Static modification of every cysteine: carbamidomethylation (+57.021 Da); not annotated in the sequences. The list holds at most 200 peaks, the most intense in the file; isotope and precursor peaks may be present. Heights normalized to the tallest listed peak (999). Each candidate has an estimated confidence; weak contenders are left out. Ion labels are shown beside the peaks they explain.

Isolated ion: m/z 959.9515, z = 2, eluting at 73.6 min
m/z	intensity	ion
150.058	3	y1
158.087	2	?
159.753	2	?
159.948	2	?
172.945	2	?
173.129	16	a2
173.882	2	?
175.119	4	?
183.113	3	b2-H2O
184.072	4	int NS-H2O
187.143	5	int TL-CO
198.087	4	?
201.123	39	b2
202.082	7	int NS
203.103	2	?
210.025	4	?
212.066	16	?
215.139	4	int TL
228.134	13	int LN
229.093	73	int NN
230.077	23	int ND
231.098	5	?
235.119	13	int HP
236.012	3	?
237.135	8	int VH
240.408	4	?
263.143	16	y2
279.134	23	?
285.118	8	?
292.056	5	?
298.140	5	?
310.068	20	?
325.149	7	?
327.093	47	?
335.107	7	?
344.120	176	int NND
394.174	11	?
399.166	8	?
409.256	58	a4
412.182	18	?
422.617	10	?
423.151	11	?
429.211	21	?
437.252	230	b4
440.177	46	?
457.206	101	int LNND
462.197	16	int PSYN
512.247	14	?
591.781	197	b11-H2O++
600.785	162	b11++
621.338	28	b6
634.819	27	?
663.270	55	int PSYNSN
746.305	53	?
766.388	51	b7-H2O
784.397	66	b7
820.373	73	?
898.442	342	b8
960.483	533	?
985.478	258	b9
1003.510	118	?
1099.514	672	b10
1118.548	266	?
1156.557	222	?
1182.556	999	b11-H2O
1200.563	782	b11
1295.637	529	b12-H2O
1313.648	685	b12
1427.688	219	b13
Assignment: SIVHPSYNSNTLNNDIM (99%)
Modifications: none | Chemical formula: C81H127N23O29S | Precursor mass error: -0.3 ppm | Matched intensity: 78% | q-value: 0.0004 | Protein: Serine protease 1 (PRSS1, P00760) | Protein positions: 93-109 | Taxon: Bos taurus | Termini: one end was not made by the enzyme

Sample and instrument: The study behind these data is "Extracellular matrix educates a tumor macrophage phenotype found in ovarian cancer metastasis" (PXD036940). The sample was prepared from Homo sapiens. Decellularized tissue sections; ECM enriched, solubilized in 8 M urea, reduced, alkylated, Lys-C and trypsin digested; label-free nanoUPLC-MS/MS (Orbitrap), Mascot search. The sample: clinical group: ovarian cancer metastasis; extract: ECM enrichment, urea solubilization, trypsin digest. Protein cleavage by trypsin. Acquired on Q Exactive.